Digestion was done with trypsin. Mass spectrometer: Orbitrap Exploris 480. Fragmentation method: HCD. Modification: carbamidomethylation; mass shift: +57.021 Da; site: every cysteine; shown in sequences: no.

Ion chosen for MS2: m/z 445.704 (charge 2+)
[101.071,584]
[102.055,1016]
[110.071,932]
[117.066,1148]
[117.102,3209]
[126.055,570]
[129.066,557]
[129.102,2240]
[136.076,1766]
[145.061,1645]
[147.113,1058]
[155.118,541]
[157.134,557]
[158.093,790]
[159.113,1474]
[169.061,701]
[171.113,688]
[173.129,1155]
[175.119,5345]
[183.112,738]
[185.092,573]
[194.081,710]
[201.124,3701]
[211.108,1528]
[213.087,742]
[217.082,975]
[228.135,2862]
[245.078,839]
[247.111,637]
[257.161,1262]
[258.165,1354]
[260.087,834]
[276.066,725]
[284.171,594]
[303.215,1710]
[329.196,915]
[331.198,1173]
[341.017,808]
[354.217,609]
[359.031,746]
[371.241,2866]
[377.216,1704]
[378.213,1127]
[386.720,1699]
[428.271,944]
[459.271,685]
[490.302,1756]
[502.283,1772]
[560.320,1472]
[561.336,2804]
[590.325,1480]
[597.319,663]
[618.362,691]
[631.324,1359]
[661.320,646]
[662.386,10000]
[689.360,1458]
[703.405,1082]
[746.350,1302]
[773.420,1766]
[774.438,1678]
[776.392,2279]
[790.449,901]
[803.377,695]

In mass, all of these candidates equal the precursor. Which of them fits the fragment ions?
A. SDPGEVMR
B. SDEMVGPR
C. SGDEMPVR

Answer: C
b and y ions matched: 2 for A, 3 for B and 8 for C.

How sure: almost certain
Annotation: 175.12 is y1; 371.24 is y3; 502.28 is y4; 631.32 is y5; 746.35 is y6; 803.38 is y7; 145.06 is b2; 260.09 is b3; 158.09 is y1-NH3; 257.16 is y2-NH3; 354.22 is y3-NH3; 117.07 is a2; 102.06 is E immonium